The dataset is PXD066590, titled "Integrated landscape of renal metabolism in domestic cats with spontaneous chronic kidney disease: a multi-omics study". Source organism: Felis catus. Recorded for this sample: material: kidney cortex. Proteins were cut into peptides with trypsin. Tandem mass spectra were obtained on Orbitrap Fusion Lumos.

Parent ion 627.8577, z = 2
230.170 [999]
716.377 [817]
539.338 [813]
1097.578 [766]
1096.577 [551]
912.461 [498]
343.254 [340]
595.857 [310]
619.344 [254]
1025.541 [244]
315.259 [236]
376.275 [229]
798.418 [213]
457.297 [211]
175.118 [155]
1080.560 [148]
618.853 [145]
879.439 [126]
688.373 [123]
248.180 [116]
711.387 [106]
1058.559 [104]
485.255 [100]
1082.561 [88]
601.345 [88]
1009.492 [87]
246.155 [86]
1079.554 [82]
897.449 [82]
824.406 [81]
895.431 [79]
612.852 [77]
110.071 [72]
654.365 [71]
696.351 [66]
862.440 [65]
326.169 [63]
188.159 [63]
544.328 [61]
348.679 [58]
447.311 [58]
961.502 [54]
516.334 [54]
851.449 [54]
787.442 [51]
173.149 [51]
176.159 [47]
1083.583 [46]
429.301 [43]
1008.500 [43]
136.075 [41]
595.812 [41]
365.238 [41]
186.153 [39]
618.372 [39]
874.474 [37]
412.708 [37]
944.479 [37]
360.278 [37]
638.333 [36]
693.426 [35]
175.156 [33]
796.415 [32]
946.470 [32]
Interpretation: (+229.16)-LNSGDYK(+229.16) - confident
Molecular formula: C50[13C]8H93N11[15N]2O17; Monoisotopic mass: 1253.7021 Da; Precursor error: -1.0 ppm; Share of listed intensity explained: 55%; Bond coverage: 6 of 6; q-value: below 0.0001; Source protein: Staphylococcal nuclease domain-containing protein (SND1, A0ABI7WSD9); Position in protein: 360-366; Observed mass: 1253.701 Da; Order taken from the database: none
Peak assignments: imm(Y) = 136.075 | intact tag = 230.170 | a1 = 315.259 | b1 = 343.254 | y1 = 376.275 | a2 = 429.301 | b2 = 457.297 | a3 = 516.334 | y2 = 539.338 | b3 = 544.328 | b4 = 601.345 | prec-H2O^2+ = 618.853 | prec-NH3^2+ = 619.344 | y3 = 654.365 | y4 = 711.387 | b5 = 716.377 | y5 = 798.418 | a6 = 851.449 | b6 = 879.439 | y6-NH3 = 895.431 | y6 = 912.461